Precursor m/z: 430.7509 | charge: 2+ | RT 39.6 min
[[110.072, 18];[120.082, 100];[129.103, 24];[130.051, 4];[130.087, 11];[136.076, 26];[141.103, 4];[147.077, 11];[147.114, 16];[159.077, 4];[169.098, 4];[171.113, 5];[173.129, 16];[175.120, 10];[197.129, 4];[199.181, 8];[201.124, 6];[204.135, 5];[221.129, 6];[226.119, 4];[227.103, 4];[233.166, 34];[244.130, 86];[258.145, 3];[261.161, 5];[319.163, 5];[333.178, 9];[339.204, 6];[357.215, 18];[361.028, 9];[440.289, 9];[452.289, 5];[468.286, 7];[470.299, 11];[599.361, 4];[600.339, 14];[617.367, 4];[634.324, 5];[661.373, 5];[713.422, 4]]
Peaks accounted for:
147.077,y1
244.130,y2
357.215,y3
600.339,y5
713.422,y6
261.161,b2
617.367,b5
130.051,y1-17
226.119,y2-18
227.103,y2-17
339.204,y3-18
468.286,y4-17
599.361,b5-18
233.166,a2
470.299,int LDKL
120.082,Imm-F
First choice: FLDKLPQ
Est. probability: 99%
Mods: none; Chemical formula: C41H65N9O11; Calculated mass: 859.4804 Da; Mass error: +8.0 ppm; Matched intensity: 59%; Bond coverage: 5 of 6; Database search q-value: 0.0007; Source protein: Stimulator of interferon genes protein (STING1, Q86WV6); Observed mass: 859.487 Da; Termini: one end was not made by the enzyme

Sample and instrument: Source organism: Homo sapiens. Protease: trypsin. How were the spectra acquired? On Q Exactive, using HCD.